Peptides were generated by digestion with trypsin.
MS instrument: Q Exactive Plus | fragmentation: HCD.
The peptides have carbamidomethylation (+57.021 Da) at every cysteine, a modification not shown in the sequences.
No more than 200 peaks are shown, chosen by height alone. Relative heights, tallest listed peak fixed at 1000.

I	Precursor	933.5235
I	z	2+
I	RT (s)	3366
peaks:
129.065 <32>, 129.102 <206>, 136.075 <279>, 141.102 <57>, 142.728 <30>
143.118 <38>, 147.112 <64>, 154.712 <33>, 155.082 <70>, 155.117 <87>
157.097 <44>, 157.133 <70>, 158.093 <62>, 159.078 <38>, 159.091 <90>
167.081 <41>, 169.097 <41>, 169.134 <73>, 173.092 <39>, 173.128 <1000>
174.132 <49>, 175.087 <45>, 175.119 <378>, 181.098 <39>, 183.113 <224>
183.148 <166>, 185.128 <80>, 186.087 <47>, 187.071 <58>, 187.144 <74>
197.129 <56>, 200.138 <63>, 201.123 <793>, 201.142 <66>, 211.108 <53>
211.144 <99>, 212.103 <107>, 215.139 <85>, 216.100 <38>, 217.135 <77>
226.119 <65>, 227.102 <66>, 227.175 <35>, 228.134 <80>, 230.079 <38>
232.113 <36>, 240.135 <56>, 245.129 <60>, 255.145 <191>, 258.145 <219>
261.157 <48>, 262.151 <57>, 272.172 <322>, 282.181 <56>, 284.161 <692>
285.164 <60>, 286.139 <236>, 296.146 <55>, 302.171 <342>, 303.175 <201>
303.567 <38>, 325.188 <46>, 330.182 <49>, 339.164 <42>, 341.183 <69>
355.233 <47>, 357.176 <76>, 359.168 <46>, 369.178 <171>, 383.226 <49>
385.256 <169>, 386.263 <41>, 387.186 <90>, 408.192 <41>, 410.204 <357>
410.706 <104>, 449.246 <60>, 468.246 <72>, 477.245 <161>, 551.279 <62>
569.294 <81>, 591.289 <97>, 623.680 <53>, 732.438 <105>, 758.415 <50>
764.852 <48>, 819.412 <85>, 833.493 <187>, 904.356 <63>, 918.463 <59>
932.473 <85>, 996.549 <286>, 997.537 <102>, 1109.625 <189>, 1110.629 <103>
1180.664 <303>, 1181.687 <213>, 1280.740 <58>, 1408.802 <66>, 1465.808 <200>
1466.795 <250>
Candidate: TVTVGEVALYTALYLPR
Assignment confidence: very strong
Also possible: -
Chemical formula: C87H140N20O25
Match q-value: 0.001
Precursor neutral mass: 1865.032 Da
Order not shown by the fragments: T1-V2, E6-V7, A12-Y14
Peak assignments:
a2: 173.13
b2: 201.12
b3-H2O: 284.16
y1: 175.12
b3: 302.17
y2: 272.17
y10: 1180.66
y8: 996.55
immonium Y: 136.08
internal VGE: 286.14
b2-H2O: 183.11
internal TVG: 258.15
internal VG-CO: 129.10
y13: 1465.81
y2-NH3: 255.15
y9: 1109.63
y7: 833.49
y3: 385.26
internal LP-CO: 183.15
y6: 732.44
y9 isotope: 1110.63
internal LP: 211.14
internal TVGE: 387.19
b6-H2O: 569.29
internal AL: 185.13
internal GEVA: 357.18
internal TA-H2O: 155.08
internal AL-CO: 157.13
y12: 1408.80
y1-NH3: 158.09
b3-H2O isotope: 285.16
internal GE: 187.07
internal TVG-H2O: 240.14
a2 isotope: 174.13
b4-H2O: 383.23
internal VG: 157.10
y3 isotope: 386.26
internal TA: 173.09
internal GE-CO: 159.08